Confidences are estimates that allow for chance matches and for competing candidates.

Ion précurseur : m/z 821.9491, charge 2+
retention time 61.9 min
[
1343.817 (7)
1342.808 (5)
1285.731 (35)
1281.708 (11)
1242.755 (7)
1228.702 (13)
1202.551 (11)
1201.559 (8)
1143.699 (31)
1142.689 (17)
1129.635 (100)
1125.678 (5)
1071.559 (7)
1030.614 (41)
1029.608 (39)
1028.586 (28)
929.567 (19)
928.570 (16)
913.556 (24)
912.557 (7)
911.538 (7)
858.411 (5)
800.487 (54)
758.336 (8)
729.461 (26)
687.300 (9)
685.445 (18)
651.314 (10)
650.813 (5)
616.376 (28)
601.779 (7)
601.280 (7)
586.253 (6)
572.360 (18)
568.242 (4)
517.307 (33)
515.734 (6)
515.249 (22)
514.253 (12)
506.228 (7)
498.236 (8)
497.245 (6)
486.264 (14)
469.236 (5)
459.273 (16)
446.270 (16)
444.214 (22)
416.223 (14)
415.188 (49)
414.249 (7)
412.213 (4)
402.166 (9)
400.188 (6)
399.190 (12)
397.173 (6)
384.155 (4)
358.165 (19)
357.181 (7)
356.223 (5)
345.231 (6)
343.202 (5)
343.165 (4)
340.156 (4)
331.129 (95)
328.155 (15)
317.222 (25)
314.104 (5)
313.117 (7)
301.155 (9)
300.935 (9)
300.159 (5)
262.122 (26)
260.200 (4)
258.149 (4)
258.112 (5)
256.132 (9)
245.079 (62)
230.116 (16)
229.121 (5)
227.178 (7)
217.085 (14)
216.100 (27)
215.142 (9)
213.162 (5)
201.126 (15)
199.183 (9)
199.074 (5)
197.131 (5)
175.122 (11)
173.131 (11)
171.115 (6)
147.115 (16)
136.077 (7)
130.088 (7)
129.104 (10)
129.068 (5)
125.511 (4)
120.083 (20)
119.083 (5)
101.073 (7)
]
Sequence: DELGVTDLDILNAVR
ID confidence: firm
Modifications: none; Molecular formula: C70H119N19O26; Calculated monoisotopic mass: 1641.8574 Da; Error: +16.0 ppm; Matched intensity: 31%; Bonds covered: 11 of 14; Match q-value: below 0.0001
Peak annotations: y1 (175.122) | a2 (217.085) | b2 (245.079) | int GVT (258.149) | int ELG (300.159) | b3-H2O (340.156) | y3 (345.231) | b3 (358.165) | b4-H2O (397.173) | b4 (415.188) | y4 (459.273) | a5 (486.264) | b5 (514.253) | y5 (572.360) | y6 (685.445) | y8 (913.556) | y9 (1028.586) | y10 (1129.635) | y11 (1228.702) | y12 (1285.731)
Probable second peptide in the scan: TNDIAGDGTTTATVLTQAIVAEGLK, 3+, precursor 820.78. Ions: y1 (147.115) | b2 (216.100) | y2 (260.200) | y3 (317.222) | b3 (331.129) | b4 (444.214) | y4 (446.270) | b5 (515.249) | y5 (517.307) | y6 (616.376) | b7 (687.300) | y7 (729.461) | y10 (1029.608) | y11 (1142.689) | y13 (1342.808)

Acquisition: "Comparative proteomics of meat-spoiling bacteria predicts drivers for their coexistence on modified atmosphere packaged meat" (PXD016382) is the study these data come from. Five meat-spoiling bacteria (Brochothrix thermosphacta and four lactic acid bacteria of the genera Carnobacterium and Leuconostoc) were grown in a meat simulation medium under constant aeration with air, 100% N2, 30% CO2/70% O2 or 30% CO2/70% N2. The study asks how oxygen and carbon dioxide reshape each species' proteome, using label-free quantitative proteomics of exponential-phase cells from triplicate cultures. Digest: trypsin. Acquisition: HCD on Q Exactive HF-X.